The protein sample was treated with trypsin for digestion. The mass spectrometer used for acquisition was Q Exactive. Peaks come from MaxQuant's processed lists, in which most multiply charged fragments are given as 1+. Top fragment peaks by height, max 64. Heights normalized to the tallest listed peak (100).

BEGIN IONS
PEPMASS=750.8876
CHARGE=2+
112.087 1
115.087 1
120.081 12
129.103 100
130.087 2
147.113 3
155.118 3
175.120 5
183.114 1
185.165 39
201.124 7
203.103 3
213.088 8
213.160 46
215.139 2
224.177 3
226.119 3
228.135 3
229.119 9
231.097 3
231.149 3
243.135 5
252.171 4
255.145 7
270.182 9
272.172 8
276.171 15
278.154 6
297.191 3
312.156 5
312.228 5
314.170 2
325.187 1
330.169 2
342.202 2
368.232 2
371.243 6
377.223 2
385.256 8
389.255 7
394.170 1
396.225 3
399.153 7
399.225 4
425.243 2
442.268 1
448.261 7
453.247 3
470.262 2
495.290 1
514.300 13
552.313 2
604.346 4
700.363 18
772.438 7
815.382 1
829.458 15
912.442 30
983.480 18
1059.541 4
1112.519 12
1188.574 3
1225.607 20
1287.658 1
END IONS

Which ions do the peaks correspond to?
175.12 (y1), 272.17 (y2), 385.26 (y3), 514.30 (y4), 700.36 (y6), 815.38 (y7), 912.44 (y8), 983.48 (y9), 1112.52 (y10), 1225.61 (y11), 276.17 (b2), 389.26 (b3), 255.15 (y2-NH3), 368.23 (y3-NH3), 371.24 (b3-H2O), 314.17 (internal LEA), 399.15 (internal PDAD), 442.27 (internal KLEA), 112.09 (imm R-NH3), 120.08 (imm F)

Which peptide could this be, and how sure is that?
FKLEAPDADELPR (99%)

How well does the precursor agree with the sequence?
Expected m/z 750.8883; deviation -0.9 ppm.

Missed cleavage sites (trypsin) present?
Yes, 1: after K2.

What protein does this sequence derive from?
Aconitate hydratase, mitochondrial (Aco2, Q99KI0), residues 522 to 534.

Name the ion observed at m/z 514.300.
It is y4 at m/z 514.300: the last 4 residues (ELPR), charge 1+.